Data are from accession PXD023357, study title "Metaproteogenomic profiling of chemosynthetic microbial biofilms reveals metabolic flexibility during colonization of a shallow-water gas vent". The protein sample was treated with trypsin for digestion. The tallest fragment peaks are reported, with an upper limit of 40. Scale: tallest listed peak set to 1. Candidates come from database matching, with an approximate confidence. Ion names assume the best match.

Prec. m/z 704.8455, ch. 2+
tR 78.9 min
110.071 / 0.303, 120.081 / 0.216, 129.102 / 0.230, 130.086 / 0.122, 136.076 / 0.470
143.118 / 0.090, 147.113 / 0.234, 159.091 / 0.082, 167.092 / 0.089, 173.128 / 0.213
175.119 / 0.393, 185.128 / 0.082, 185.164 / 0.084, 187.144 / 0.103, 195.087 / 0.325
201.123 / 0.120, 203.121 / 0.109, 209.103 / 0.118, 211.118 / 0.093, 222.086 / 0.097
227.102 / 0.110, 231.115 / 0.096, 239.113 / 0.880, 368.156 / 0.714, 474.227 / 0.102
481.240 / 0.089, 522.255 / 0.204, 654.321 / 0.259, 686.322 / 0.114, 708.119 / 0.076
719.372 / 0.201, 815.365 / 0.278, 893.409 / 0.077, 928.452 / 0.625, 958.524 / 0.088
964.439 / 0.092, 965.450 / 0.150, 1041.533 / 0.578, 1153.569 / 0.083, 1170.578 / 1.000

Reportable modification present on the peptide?
No, nothing to report.

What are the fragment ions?
H immonium: 110.071
F immonium: 120.081
Y immonium: 136.076
y1: 175.119
a2: 211.118
b2: 239.113
b3: 368.156
b4: 481.240
y10²⁺: 654.321
y5: 686.322
y6: 815.365
y7: 928.452
y8: 1041.533
y9: 1170.578

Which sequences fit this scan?
THEIIESNFYR
How sure: 0.99

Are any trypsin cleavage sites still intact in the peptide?
No missed cleavages.